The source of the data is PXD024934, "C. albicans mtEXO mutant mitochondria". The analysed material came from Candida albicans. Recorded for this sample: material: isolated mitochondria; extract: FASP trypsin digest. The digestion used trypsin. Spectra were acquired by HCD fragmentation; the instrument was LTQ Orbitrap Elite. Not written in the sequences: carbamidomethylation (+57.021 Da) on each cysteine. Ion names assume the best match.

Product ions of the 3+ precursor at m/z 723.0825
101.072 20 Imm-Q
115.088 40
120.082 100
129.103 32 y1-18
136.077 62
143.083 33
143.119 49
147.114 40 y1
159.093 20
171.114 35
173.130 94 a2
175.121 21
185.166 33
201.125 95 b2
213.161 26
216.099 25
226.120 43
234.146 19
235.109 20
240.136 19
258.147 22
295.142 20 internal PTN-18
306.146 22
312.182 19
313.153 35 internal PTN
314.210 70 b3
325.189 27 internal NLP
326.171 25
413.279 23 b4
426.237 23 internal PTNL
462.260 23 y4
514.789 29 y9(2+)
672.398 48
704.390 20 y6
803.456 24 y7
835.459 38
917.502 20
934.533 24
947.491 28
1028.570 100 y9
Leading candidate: SLLVLSTPTNLPQVIEDSIK
Conf.: highly likely, 90%
Could also be: nothing close
Modified residues: none; Monoisotopic mass: 2166.2148 Da; Share of listed intensity explained: 46%; Backbone bonds with an ion: 8 of 19; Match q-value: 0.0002; Measured neutral mass: 2166.226 Da; Stretches of unproven order: S1-L2, L5-L11, P12-Q13, I15-E16, D17-I19